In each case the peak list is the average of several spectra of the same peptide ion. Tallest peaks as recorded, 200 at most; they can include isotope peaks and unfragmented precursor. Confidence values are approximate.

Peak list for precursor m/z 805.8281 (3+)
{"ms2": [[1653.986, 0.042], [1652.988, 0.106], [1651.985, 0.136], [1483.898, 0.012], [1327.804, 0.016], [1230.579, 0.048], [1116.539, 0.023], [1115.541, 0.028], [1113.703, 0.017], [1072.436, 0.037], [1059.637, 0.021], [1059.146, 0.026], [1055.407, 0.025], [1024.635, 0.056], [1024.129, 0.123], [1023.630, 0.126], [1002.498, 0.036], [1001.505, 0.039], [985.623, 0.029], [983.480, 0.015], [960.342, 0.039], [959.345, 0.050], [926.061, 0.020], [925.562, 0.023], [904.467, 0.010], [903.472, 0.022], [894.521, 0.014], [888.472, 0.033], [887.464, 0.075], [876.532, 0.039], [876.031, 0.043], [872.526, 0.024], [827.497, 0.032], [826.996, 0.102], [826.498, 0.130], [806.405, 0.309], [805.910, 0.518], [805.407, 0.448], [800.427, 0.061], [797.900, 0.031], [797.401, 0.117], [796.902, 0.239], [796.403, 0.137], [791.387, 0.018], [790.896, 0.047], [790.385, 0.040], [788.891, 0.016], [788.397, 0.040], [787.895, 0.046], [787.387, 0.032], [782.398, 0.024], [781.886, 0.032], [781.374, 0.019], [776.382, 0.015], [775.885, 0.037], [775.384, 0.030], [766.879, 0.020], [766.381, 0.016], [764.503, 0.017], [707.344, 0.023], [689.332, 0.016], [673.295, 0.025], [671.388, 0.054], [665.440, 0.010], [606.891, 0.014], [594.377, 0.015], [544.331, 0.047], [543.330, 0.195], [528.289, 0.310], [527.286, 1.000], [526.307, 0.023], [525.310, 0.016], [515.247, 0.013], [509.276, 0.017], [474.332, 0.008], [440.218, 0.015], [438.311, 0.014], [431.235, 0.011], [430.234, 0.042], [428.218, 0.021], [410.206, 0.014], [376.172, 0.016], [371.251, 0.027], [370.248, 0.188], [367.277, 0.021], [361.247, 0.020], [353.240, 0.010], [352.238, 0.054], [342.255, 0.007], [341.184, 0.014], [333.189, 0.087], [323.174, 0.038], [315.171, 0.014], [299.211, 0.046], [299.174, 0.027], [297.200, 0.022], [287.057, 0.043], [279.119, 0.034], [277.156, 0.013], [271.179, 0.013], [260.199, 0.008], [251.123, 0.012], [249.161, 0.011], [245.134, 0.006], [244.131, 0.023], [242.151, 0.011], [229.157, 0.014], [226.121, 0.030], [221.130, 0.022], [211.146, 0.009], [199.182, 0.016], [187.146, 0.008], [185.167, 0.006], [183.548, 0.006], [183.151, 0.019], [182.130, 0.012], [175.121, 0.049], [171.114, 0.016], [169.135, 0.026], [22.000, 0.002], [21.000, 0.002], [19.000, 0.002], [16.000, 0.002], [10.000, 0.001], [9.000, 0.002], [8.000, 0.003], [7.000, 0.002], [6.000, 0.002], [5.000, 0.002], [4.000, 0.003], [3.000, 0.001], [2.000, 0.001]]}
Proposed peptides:
* VAKAPVVVPAGVDVKINGQVITIK - 99%
PTMs: none; Calculated monoisotopic mass: 2414.4625 Da; Species: Escherichia coli; Residues the ladder does not order: V1-A2, P5-V6, P9-A10, G11-V12, K15-I16, N17-V20, I23-K24
Interpreted peaks: 260.199 -> y2, 361.247 -> y3, 474.332 -> y4, 872.526 -> y8, 1113.703 -> y10, 606.891 -> y11++, 1327.804 -> y12, 1483.898 -> y14, 1651.985 -> y16, 826.498 -> y16++, 876.031 -> y17++, 925.562 -> y18++, 1023.630 -> y20++, 1059.146 -> y21++, 171.114 -> b2, 299.211 -> b3, 370.248 -> b4, 665.440 -> b7, 764.503 -> b8, 229.157 -> y4-NH3++, 352.238 -> b4-H2O, 342.255 -> a4, 226.121 -> int PAG, 271.179 -> int AKA, 440.218 -> int PAGVD, 353.240 -> b4-H2O M+1, 371.251 -> b4 M+1, 826.996 -> y16++ M+1, 827.497 -> y16++ M+2, 876.532 -> y17++ M+1, 926.061 -> y18++ M+1, 1024.129 -> y20++ M+1, 1024.635 -> y20++ M+2, 1059.637 -> y21++ M+1, 1652.988 -> y16 M+1, 1653.986 -> y16 M+2

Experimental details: Sample species: Escherichia coli. Fragmentation | HCD.